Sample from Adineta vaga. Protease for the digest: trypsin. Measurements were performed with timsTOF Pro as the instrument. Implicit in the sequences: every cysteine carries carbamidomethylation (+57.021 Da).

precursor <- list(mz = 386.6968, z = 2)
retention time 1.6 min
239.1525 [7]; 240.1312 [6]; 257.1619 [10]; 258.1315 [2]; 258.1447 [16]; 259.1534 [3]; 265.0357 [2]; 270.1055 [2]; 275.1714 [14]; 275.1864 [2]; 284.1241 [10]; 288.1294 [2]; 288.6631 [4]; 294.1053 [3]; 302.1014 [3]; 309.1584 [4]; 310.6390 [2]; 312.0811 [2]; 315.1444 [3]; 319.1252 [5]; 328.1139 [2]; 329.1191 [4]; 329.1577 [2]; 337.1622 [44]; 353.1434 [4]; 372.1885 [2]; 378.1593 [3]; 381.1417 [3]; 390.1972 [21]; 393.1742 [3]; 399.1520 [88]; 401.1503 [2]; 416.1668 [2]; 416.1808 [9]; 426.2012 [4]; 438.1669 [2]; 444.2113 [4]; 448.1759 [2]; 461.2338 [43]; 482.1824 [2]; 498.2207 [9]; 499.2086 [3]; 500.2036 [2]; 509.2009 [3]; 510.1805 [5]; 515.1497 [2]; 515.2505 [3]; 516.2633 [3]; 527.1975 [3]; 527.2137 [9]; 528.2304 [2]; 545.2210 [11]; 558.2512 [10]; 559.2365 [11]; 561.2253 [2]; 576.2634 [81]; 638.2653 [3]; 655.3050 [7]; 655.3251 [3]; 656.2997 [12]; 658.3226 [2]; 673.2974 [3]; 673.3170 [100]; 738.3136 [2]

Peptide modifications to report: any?
No modifications to list.

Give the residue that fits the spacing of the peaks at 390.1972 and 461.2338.
The gap equals 71.0366 and corresponds to alanine (A), which has a residue mass of 71.0371.

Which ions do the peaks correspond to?
673.3170 y6 | 399.1520 PDAD internal | 576.2634 y5 | 337.1622 y6²⁺ | 461.2338 y4 | 390.1972 y3 | 258.1447 y2-NH3 | 275.1714 y2 | 559.2365 y5-NH3 | 284.1241 PDA internal | 257.1619 y2-H2O | 558.2512 y5-H2O | 527.2137 PDADQ internal | 498.2207 b5 | 655.3050 y6-H2O | 444.2113 y4-NH3 | 302.1014 DAD internal | 372.1885 y3-H2O

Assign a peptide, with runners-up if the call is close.
VPDADQK, high

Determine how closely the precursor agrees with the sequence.
We calculate m/z 386.6954, so the error is +3.6 ppm.

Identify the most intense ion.
Peak m/z 673.3170 -> y6: the last 6 residues (PDADQK), charge 1+.

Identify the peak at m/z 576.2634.
m/z 576.2634 is y5: the last 5 residues (DADQK), charge 1+.

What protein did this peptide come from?
Uncharacterized protein (EDS130_LOCUS14559, A0A815H965, Adineta ricciae), residues 81 to 87 (other genes whose proteins hold it: 1).